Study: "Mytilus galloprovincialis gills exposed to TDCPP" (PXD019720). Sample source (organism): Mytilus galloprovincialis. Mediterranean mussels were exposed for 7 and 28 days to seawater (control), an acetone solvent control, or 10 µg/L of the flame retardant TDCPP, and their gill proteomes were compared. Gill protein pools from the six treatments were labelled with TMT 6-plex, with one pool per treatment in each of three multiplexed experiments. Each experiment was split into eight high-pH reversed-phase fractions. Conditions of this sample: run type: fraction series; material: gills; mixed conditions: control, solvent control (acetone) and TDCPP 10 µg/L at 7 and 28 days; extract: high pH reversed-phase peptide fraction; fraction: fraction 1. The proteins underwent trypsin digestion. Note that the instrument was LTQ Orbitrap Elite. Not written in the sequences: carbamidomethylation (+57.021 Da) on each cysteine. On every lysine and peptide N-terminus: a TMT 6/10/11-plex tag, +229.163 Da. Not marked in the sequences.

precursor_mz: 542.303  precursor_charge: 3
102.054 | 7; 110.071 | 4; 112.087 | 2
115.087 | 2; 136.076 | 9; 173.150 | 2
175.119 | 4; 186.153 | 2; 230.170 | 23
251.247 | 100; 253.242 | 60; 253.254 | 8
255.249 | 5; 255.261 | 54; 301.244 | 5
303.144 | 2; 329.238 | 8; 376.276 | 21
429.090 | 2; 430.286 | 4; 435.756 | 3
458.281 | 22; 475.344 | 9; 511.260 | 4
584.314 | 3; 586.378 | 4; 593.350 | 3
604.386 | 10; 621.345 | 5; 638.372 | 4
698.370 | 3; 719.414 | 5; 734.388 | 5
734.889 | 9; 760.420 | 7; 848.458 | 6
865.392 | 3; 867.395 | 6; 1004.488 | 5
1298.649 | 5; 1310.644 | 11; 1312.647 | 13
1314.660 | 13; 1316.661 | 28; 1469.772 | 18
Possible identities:
#1 VEYREDEVK, probability 0.99
Mods: only the fixed ones
Calculated mass: 1623.8874 Da
Source protein: phenylalanine 4-monooxygenase (MGAL_10B034355, A0A8B6G0G5)
Position in protein: 149-157
Precursor neutral mass: 1623.887 Da
Order not shown by the fragments: none
Ions assigned:
102.054 | 7 "Imm-E"; 110.071 | 4 "unassigned"; 112.087 | 2 "Imm-R-NH3"
115.087 | 2 "unassigned"; 136.076 | 9 "Imm-Y"; 173.150 | 2 "unassigned"
175.119 | 4 "unassigned"; 186.153 | 2 "unassigned"; 230.170 | 23 "cleaved tag"
251.247 | 100 "unassigned"; 253.242 | 60 "unassigned"; 253.254 | 8 "unassigned"
255.249 | 5 "unassigned"; 255.261 | 54 "unassigned"; 301.244 | 5 "a1"
303.144 | 2 "unassigned"; 329.238 | 8 "b1"; 376.276 | 21 "y1"
429.090 | 2 "unassigned"; 430.286 | 4 "a2"; 435.756 | 3 "unassigned"
458.281 | 22 "b2"; 475.344 | 9 "y2"; 511.260 | 4 "b6++"
584.314 | 3 "y7++"; 586.378 | 4 "y3-H2O"; 593.350 | 3 "a3"
604.386 | 10 "y3"; 621.345 | 5 "b3"; 638.372 | 4 "unassigned"
698.370 | 3 "unassigned"; 719.414 | 5 "y4"; 734.388 | 5 "unassigned"
734.889 | 9 "unassigned"; 760.420 | 7 "b4-NH3"; 848.458 | 6 "y5"
865.392 | 3 "unassigned"; 867.395 | 6 "unassigned"; 1004.488 | 5 "b6-NH3"
1298.649 | 5 "unassigned"; 1310.644 | 11 "unassigned"; 1312.647 | 13 "unassigned"
1314.660 | 13 "unassigned"; 1316.661 | 28 "unassigned"; 1469.772 | 18 "unassigned"